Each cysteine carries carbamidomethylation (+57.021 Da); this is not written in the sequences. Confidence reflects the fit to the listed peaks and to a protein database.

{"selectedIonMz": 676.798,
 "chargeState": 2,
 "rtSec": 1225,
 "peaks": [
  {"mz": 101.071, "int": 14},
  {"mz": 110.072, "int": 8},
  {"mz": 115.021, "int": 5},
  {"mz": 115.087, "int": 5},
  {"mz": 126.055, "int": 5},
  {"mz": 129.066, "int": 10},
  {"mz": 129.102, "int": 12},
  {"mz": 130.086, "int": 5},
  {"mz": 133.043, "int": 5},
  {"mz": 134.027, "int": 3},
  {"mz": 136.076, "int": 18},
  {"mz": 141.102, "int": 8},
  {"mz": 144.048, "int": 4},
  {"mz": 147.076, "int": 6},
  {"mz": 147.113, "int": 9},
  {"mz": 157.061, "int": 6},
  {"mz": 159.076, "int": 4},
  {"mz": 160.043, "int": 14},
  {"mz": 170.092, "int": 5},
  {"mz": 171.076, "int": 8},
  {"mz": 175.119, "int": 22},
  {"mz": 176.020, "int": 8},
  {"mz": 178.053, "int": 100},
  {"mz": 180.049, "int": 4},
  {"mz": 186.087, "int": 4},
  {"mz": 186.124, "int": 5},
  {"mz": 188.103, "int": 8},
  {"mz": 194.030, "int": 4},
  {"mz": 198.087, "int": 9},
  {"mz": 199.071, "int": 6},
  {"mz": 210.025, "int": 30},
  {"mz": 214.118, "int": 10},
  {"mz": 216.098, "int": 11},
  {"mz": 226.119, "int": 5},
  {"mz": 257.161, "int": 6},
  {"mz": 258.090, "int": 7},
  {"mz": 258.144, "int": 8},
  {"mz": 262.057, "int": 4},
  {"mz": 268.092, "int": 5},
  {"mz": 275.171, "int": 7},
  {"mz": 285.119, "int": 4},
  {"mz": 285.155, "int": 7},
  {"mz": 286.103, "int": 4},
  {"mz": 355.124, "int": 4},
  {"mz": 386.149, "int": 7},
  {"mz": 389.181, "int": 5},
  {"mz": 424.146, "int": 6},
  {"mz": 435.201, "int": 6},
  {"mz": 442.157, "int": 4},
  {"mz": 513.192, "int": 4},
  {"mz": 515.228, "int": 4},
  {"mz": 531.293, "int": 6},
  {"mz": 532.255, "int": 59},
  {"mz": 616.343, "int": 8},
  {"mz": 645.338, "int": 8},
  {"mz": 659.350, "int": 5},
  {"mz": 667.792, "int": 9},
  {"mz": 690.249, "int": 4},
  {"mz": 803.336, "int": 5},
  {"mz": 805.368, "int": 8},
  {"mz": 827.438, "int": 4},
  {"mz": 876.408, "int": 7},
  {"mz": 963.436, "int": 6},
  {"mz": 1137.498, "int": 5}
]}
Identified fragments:
101.071  a1
129.102  y1-H2O
130.086  y1-NH3
133.043  C(cam) immonium
147.113  y1
188.103  a2
198.087  b2-H2O
199.071  b2-NH3
216.098  b2
257.161  y2-H2O
258.144  y2-NH3
275.171  y2
285.119  b3-H2O
286.103  b3-NH3
386.149  internal PCQ
435.201  y3
515.228  y4-NH3
532.255  y4
645.338  y5
667.792  p-H2O^2
690.249  b7-H2O
803.336  b8-H2O
805.368  y6
876.408  y7
963.436  y8
1137.498  y10
Candidate: QSSSSACLPCQK
Confidence: high, 99%
Not ruled out: n/a
Modified residues: only the fixed ones; Chemical formula: C52H89N17O21S2; Explained intensity: 39%; Backbone bonds with an ion: 9 of 11; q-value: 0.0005; Observed mass: 1351.581 Da; Residues the ladder does not order: Q1-S2

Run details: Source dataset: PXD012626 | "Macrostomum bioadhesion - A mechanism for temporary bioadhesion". Taxonomy: Macrostomum lignano. Conditions of this sample: strain: DV1; material: adhesive footprints. The peptides come from proteins digested with trypsin. Instrument: Q Exactive, HCD.